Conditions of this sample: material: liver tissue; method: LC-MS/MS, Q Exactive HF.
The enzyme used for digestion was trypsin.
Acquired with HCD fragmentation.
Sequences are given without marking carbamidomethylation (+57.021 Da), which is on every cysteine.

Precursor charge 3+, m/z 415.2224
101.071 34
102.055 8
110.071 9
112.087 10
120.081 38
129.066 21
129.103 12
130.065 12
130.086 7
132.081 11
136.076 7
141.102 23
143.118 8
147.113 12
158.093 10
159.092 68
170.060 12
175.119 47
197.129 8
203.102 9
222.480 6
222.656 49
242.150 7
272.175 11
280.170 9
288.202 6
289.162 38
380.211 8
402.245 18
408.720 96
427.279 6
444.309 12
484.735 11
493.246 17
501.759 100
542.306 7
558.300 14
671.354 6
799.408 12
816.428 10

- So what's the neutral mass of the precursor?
  1242.645 Da; that is (m/z − 1.00728) times 3.

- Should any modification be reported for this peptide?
  No reportable modification.

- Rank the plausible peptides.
    GALWGAEDIRR (confident, 99%)

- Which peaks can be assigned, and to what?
  101.071 [a(2)], 102.055 [imm E], 112.087 [imm R-17], 129.066 [b(2)], 158.093 [y(1)-17], 159.092 [imm W], 175.119 [y(1)], 222.656 [y(3)^2], 242.150 [b(3)], 280.170 [y(4)^2], 380.211 [y(6)^2], 408.720 [y(7)^2], 427.279 [y(3)-17], 444.309 [y(3)], 493.246 [y(8)-17^2], 501.759 [y(8)^2], 542.306 [y(4)-17], 558.300 [y(9)^2], 671.354 [y(5)-17], 799.408 [y(7)-17], 816.428 [y(7)]

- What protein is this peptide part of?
  Aspartate dehydrogenase domain-containing protein (ASPDH, A6ND91), residues 126 to 136.

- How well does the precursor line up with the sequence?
  The calculated value is m/z 415.2229, and the resulting error is -1.2 ppm.

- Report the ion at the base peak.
  mz=501.759; ion=y(8)^2; description=the last 8 residues (WGAEDIRR), charge 2+